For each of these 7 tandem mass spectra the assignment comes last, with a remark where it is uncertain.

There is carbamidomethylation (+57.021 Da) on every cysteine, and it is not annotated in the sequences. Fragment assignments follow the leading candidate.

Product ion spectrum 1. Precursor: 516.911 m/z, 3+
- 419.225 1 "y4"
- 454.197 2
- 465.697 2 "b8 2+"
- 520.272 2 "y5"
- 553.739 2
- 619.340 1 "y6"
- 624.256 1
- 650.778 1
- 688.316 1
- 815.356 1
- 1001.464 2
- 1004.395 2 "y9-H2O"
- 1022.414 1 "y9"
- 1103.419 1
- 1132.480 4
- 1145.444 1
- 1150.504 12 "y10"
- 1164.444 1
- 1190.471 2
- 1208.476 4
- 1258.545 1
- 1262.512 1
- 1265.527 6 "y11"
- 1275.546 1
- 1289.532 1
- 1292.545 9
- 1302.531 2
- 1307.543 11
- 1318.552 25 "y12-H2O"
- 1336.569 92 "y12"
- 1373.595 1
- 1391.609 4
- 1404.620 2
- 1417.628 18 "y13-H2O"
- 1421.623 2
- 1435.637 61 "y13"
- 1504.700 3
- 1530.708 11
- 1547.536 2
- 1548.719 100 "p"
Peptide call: IVADKDYSVTANSK + a calcium ion in place of two protons (+37.947 Da) (site open)
Conf.: high, 90%
Species: Homo sapiens

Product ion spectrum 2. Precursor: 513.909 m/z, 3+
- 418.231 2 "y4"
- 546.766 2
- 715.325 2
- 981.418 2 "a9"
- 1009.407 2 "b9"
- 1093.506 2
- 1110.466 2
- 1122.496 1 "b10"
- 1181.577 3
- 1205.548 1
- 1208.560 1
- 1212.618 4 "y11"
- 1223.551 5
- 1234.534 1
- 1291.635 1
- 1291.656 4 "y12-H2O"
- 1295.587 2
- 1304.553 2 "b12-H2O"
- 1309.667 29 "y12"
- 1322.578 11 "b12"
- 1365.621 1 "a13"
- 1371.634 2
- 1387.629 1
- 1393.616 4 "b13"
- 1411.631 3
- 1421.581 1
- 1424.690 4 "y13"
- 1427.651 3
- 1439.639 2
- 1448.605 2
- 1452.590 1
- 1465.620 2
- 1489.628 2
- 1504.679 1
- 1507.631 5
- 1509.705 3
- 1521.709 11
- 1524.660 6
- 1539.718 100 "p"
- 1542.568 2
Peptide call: DDPSVSKEILAEAK with a calcium ion in place of two protons (+37.947 Da); the site is not settled
Conf.: high, 90%
Species: Staphylococcus aureus

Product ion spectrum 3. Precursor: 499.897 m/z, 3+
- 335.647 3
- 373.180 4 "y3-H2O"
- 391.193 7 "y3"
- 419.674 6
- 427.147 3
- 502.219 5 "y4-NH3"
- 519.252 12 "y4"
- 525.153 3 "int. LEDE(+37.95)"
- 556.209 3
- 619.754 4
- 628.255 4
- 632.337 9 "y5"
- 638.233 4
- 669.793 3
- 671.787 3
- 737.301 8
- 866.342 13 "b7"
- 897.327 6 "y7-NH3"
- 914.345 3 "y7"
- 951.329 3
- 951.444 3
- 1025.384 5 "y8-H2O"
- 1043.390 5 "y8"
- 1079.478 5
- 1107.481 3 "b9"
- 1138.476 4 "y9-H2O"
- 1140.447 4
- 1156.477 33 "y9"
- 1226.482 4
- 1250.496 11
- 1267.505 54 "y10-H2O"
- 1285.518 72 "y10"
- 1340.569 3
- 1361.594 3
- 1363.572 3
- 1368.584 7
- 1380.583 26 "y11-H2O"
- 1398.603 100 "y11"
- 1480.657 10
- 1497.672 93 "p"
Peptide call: VLELEDELQESR + a calcium ion in place of two protons (+37.947 Da) (site open)
Conf.: high, 90%
Species: Homo sapiens

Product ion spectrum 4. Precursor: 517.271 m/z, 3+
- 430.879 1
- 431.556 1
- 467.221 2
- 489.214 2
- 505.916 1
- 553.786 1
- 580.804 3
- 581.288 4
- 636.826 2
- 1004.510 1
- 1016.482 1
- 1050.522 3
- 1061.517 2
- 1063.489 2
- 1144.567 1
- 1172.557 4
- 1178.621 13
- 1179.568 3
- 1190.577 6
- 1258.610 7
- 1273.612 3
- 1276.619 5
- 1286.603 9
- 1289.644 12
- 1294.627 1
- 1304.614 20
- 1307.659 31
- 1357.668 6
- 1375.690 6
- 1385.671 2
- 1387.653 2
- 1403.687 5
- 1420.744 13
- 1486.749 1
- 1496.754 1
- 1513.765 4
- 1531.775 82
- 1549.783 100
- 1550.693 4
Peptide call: unknown

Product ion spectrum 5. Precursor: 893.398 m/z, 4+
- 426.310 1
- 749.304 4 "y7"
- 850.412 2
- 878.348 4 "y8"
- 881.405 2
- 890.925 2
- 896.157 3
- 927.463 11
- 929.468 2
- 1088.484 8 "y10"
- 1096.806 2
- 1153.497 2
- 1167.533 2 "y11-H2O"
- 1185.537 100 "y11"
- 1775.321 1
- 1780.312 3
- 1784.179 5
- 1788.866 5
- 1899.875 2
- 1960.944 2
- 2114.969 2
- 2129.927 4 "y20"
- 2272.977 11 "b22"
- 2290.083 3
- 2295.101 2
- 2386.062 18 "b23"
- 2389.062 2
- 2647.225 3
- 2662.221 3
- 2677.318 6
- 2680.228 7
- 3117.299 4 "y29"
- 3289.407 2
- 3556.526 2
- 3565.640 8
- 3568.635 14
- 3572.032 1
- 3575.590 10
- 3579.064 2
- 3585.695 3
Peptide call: LGLGIDEDEVAAEEPNAAVPDEIPPLEGDEDASR with a calcium ion in place of two protons (+37.947 Da); the site is not settled
Conf.: low, 40%

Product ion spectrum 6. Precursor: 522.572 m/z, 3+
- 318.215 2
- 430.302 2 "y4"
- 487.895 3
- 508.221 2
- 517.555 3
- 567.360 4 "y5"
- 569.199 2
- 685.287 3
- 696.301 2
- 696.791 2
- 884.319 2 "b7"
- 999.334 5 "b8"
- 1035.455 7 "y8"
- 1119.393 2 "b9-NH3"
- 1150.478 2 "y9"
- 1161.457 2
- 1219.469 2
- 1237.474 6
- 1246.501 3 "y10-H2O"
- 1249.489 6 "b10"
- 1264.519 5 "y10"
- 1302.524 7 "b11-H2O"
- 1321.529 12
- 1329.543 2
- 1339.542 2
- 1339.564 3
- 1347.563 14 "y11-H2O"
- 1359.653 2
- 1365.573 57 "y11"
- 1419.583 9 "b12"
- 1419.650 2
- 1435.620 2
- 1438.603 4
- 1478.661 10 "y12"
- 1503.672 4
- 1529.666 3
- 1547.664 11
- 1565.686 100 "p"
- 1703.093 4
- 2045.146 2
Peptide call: SLTNDWEDHLAVK with a potassium ion in place of a proton (+37.956 Da); the site is not settled
Conf.: high, 90%

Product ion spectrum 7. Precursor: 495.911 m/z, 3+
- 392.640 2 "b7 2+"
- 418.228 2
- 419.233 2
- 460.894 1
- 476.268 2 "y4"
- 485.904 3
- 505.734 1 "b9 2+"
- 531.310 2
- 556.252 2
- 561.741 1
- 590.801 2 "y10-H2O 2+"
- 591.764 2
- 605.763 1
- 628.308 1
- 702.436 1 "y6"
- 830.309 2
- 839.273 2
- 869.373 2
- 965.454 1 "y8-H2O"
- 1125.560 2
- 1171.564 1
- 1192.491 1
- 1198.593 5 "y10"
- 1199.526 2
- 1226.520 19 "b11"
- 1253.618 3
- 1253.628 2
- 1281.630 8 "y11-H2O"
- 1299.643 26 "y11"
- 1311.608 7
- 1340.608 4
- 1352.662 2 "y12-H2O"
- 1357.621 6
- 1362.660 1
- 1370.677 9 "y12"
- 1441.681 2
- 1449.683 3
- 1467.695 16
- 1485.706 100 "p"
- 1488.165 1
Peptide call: DATSKDQLISELK with a potassium ion in place of a proton (+37.956 Da) (unlocalised)
Conf.: high, 90%
Species: Homo sapiens

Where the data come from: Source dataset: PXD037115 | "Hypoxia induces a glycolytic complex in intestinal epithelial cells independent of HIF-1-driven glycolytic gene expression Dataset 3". Sample organism: Homo sapiens. The study asks how hypoxia promotes glycolysis beyond HIF-1-driven transcription of glycolytic enzymes. Rate-limiting glycolytic enzymes were immunoprecipitated from Caco-2 intestinal epithelial cells kept in normoxia or hypoxia (1% O2), and their interactomes were analysed by mass spectrometry. enzyme=trypsin. Acquisition instrument: Q Exactive. Where isotope peaks gave a fragment's charge, it was converted to its singly charged m/z.